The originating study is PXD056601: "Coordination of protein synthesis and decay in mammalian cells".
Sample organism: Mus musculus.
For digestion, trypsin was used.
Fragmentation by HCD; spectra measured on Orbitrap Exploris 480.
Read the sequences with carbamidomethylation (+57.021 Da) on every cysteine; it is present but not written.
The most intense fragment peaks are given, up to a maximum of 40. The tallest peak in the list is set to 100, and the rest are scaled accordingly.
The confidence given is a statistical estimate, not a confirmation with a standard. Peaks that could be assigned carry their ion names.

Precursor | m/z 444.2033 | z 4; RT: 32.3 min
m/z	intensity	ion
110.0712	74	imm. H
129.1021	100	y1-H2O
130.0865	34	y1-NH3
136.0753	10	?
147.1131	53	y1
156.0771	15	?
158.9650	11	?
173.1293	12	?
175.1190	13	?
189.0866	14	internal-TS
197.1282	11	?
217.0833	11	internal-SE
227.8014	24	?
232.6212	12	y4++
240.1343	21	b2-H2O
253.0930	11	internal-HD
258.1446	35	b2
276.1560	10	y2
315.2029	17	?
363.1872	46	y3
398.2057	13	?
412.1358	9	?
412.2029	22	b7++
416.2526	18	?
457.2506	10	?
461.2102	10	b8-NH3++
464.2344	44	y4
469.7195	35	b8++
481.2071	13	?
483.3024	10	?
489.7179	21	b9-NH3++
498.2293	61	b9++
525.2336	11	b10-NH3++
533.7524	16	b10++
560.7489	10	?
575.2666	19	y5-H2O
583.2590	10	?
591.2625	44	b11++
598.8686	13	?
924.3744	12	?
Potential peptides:
1) KELNSNHDGADETSEK: 99%
PTMs: none
Chemical formula: C70H112N22O32
Mass error: +1.6 ppm
Bond coverage: 10 of 15
Protein: Isoform 2 of Protein SET (Set, Q9EQU5-2)
Protein positions: 11-26
Residues the ladder does not order: K1-E2, L3-H7